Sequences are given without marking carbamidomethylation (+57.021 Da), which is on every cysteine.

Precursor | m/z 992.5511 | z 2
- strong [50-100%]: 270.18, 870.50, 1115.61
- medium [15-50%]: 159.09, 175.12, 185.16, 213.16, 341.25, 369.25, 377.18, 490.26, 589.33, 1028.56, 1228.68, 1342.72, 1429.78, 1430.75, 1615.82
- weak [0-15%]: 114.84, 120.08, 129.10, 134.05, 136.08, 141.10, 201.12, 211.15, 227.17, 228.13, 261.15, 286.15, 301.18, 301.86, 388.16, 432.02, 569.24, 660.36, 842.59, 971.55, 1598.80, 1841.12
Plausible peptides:
  VLGVWSNLSGTPLAVLSDR	confident
Mods: none
Calculated mass: 1983.0789 Da
Intensity explained: 82%
Bonds covered: 15 of 18
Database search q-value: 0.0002
Order not shown by the fragments: V1-L2, P12-L13, S17-D18
What each peak is:
- 175.12: y1+
- 377.18: y3+
- 490.26: y4+
- 589.33: y5+
- 660.36: y6+
- 870.50: y8+
- 971.55: y9+
- 1028.56: y10+
- 1115.61: y11+
- 1228.68: y12+
- 1342.72: y13+
- 1429.78: y14+
- 1615.82: y15+
- 213.16: b2+
- 270.18: b3+
- 369.25: b4+
- 1598.80: y15-NH3+
- 185.16: a2+
- 341.25: a4+
- 201.12: internal LS
- 211.15: internal PL
- 228.13: internal NL
- 286.15: internal VW
- 388.16: internal WSN
- 159.09: imm(W)

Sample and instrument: enzyme=trypsin. Acquisition: HCD on Q Exactive.